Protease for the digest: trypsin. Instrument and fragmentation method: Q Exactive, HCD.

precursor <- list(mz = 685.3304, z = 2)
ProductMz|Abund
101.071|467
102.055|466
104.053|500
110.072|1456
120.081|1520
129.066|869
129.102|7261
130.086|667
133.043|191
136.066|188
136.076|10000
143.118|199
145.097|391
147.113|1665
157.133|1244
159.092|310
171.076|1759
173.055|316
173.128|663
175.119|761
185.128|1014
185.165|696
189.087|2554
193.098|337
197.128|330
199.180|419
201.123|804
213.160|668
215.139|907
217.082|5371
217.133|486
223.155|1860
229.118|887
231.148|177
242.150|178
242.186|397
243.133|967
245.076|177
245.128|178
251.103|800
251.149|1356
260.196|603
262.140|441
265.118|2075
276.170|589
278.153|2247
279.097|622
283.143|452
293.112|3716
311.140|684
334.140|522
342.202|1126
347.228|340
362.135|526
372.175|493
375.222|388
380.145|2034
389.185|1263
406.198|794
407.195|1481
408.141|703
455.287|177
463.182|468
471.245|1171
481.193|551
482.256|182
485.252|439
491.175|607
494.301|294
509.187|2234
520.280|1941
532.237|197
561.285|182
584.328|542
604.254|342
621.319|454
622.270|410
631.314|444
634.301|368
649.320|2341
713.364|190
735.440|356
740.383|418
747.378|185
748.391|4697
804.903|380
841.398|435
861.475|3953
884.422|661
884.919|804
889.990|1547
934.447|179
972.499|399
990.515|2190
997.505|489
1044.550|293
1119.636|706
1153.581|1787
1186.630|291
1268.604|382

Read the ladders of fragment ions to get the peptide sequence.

Neutral mass 1368.646 Da (precursor m/z 685.3304, 2+).

y-ion series, C-terminus onward, starting at 19.018 (water plus a proton):
y1 147.113: +128.095 = K
y2 278.153: +131.040 = M
y3 407.195: +129.042 = E
y4 520.280: +113.085 = L/I
y5 649.320: +129.040 = E
y6 748.391: +99.071 = V
y7 861.475: +113.084 = L/I
y8 990.515: +129.040 = E
y9 1153.581: +163.066 = Y
y10 1268.604: +115.023 = D
MH+ exceeds the last y ion by 101.05, corresponding to T

We read the b series from the N-terminus, starting from a proton (1.007):
b2 217.082: +216.075 = a gap that could be D + T, or E + S
b3 380.145: +163.063 = Y
b4 509.187: +129.042 = E
b5 622.270: +113.083 = L/I

The matched peptide reads TDYEIVEIEMK and has a calculated mass of 1368.648 Da. The mass differences alone cannot distinguish L from I.

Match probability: 99%
Identified fragments: 102.06 [imm(E)]; 104.05 [imm(M)]; 129.10 [y_1-H2O+]; 130.09 [y_1-NH3+]; 136.08 [imm(Y)]; 147.11 [y_1+]; 185.17 [internal-IV-CO]; 189.09 [a_2+]; 201.12 [internal-VE-CO]; 213.16 [internal-IV]; 215.14 [internal-EI-CO]; 217.08 [b_2+]; 229.12 [internal-VE]; 243.13 [internal-EI]; 251.10 [internal-DY-CO]; 265.12 [internal-YE-CO]; 278.15 [y_2+]; 279.10 [internal-DY]; 293.11 [internal-YE]; 342.20 [internal-EIV]; 362.14 [b_3-H2O+]; 372.18 [internal-EIE]; 380.15 [b_3+]; 389.19 [y_3-H2O+]; 406.20 [internal-YEI]; 407.20 [y_3+]; 408.14 [internal-DYE]; 455.29 [internal-IVEI]; 471.25 [internal-EIVE]; 481.19 [a_4+]; 491.18 [b_4-H2O+]; 509.19 [b_4+]; 520.28 [y_4+]; 604.25 [b_5-H2O+]; 622.27 [b_5+]; 631.31 [y_5-H2O+]; 649.32 [y_5+]; 748.39 [y_6+]; 861.48 [y_7+]; 972.50 [y_8-H2O+]; 990.52 [y_8+]; 1153.58 [y_9+]; 1268.60 [y_10+]